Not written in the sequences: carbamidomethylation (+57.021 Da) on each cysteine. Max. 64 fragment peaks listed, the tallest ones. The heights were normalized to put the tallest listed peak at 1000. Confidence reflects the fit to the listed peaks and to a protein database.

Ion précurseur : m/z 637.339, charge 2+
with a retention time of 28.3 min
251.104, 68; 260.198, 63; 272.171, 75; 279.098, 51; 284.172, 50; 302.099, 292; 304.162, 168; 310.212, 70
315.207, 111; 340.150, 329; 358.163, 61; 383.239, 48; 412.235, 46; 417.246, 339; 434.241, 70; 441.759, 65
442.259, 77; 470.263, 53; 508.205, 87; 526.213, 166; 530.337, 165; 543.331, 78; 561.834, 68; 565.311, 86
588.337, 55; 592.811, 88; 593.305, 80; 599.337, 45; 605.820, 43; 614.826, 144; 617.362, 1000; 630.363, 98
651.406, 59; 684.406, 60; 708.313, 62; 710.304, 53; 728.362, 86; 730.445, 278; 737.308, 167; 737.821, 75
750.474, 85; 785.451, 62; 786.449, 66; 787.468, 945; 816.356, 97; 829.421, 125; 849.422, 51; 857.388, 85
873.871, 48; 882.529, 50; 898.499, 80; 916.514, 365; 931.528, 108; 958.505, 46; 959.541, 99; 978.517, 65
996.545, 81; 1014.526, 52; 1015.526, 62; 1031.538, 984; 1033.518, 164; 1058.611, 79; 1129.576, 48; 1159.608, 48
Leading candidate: ELDEGLSILER, probability 90%
Chemical formula: C54H92N14O21
Calculated monoisotopic mass: 1272.6561 Da
Share of listed intensity explained: 56%
Bonds covered: 7 of 10
From protein: Acetylornithine aminotransferase (argD, Q1D800)
Residues whose order the peaks leave open: E1-L2, S7-I8, E10-R11
Fragment assignments:
* 302.099 = internal DEG
* 304.162 = y2
* 340.150 = b3-H2O
* 358.163 = b3
* 417.246 = y3
* 526.213 = b5-H2O
* 617.362 = y5
* 730.445 = y6
* 787.468 = y7
* 898.499 = y8-H2O
* 916.514 = y8
* 1031.538 = y9

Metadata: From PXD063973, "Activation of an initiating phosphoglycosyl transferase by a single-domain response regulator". The sample was taken from Myxococcus xanthus DK 1622. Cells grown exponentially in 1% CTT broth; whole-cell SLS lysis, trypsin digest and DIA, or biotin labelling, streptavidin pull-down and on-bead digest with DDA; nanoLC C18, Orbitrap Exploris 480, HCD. The sample: strain: DK1622 background; material: cells. The protease used was trypsin. Instrument: Orbitrap Exploris 480; fragmentation: HCD.